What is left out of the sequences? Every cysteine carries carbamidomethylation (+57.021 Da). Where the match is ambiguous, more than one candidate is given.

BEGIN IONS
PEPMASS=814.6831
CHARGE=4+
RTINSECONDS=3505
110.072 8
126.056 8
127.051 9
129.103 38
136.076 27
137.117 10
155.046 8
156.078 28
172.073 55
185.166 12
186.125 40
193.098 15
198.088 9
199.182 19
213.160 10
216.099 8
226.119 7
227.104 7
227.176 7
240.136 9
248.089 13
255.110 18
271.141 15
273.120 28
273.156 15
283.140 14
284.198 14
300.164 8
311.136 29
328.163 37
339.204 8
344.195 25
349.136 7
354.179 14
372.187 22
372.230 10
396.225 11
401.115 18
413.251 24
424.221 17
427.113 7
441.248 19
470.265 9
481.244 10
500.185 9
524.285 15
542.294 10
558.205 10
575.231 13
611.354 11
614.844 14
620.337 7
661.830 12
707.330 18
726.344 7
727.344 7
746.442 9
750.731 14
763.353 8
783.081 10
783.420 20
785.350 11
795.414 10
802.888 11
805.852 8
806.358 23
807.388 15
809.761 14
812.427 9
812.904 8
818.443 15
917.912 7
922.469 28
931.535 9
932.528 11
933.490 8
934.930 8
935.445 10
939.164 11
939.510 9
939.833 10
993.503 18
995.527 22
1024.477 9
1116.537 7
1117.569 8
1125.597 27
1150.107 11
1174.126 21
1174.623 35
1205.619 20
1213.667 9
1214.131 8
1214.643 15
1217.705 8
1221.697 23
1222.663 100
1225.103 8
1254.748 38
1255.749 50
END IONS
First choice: GNVGIGGSAVPPPPIKHNMNIGTWDEKGSVVK
Reliability: high, 90%
Other possibilities: none
Modifications: none; Chemical formula: C144H231N41O43S; Monoisotopic mass: 3254.6870 Da; Error: +5.0 ppm; Intensity explained: 40%; Species: Homo sapiens; Measured neutral mass: 3254.703 Da
What each peak is: 110.072 immonium H | 129.103 y1-H2O | 155.046 b2-NH3 | 172.073 b2 | 198.088 internal-GSA-H2O | 216.099 internal-GSA | 271.141 b3 | 273.120 internal-GGSA | 273.156 internal-KGS | 311.136 b4-NH3 | 328.163 b4 | 413.251 a5 | 424.221 b5-NH3 | 441.248 b5 | 481.244 b6-NH3 | 524.285 y9++ | 746.442 y7 | 750.731 y20+++ | 783.081 y21+++ | 783.420 y21+++ isotope | 795.414 b10-NH3 | 812.427 b10 | 939.164 y27+++ | 1125.597 y20++ | 1174.126 y21++ | 1174.623 y21++ isotope | 1205.619 y11 | 1214.131 y22-NH3++ | 1214.643 y22-NH3++ isotope | 1222.663 y22++

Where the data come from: Sample: Homo sapiens. Enzymatic digestion was performed using trypsin. Fragment ions were generated by HCD.